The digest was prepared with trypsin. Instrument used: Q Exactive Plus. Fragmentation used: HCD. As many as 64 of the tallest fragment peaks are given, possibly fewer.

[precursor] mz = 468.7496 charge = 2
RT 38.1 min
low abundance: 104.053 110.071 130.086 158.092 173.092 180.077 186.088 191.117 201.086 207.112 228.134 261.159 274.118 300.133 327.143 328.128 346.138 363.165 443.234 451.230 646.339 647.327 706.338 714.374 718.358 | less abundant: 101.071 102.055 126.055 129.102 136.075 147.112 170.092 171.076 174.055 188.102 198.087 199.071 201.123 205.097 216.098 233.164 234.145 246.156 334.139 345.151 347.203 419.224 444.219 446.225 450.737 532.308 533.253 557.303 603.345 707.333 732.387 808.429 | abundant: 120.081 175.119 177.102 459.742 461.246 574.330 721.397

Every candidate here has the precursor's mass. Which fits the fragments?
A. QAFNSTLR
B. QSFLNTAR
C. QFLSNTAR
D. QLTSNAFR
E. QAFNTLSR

B - QSFLNTAR. A count of matched b and y ions gives 2 for A, 9 for B, 5 for C, 2 for D and 2 for E.

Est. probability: 99%
Peak assignments: a1 = 101.07; imm F = 120.08; y1-NH3 = 158.09; int TA = 173.09; y1 = 175.12; a2 = 188.10; b2-H2O = 198.09; b2-NH3 = 199.07; b2 = 216.10; int LN = 228.13; int FL-CO = 233.16; y2 = 246.16; int FL = 261.16; b3-H2O = 345.15; b3-NH3 = 346.14; y3 = 347.20; b3 = 363.17; y4-H2O = 443.23; y4-NH3 = 444.22; prec-H2O++ = 459.74; y4 = 461.25; y5-NH3 = 557.30; y5 = 574.33; y6 = 721.40; y7 = 808.43